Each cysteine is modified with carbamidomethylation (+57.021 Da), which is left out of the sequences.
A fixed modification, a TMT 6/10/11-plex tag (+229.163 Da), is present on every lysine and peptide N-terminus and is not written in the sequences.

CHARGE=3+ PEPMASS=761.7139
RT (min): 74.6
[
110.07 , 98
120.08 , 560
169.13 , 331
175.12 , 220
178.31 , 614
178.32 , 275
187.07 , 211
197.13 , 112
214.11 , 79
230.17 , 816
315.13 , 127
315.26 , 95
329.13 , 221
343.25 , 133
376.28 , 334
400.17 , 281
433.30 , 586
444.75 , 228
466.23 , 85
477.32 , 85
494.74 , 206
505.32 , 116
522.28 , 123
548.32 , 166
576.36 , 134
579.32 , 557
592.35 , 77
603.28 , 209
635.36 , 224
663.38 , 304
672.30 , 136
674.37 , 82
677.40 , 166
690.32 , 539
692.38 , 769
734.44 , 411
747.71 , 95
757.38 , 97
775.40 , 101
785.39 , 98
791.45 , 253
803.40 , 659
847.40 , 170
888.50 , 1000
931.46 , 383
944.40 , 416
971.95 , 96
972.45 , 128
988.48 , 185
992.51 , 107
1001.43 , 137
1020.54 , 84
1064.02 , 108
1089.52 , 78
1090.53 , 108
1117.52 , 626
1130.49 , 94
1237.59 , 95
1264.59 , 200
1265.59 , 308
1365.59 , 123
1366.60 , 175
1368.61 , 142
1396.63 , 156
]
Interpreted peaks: [(376.28, "y1 +K"), (433.30, "y2 +G"), (548.32, "y3 +D"), (635.36, "y4 +S"), (692.38, "y5 +G"), (791.45, "y6 +V"), (888.50, "y7 +P"), (444.75, "y7²⁺"), (603.28, "b3 +EED"), (690.32, "b4 +S"), (803.40, "b5 +I"), (931.46, "b6 +Q"), (988.48, "b7 +G"), (1117.52, "b8 +E"), (1264.59, "b9 +F"), (674.37, "y5-H2O"), (672.30, "b4-H2O"), (785.39, "b5-H2O"), (775.40, "a5"), (1089.52, "a8"), (169.13, "int(PV-CO)"), (187.07, "int(GE)"), (197.13, "int(PV)"), (315.13, "int(QGE)"), (120.08, "Imm-F"), (230.17, "intact tag"), (1265.59, "b9 isotope")]
Leading candidate: EEDSIQGEFMPVGSDGK
Estimated confidence: very strong, 99%
Not ruled out: nothing close
Calculated mass: 2282.1142 Da | Error: +2.5 ppm | Share of listed intensity explained: 59% | Precursor neutral mass: 2282.120 Da | Order not fixed by the main ion series: E1-D3

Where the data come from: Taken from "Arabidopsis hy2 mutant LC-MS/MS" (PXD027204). Organism of origin: Arabidopsis thaliana. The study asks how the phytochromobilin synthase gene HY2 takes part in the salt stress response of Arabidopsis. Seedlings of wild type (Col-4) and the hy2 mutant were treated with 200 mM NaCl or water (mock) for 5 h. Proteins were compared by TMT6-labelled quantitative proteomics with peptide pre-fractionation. Sample conditions: strain: Col-4; material: seedlings; genotype: wild type; medium: half-strength Murashige and Skoog, 1% sucrose, agar; fraction: 5. Peptides were produced with trypsin as the protease. Tandem mass spectra were obtained on Orbitrap Fusion Lumos by means of HCD fragmentation.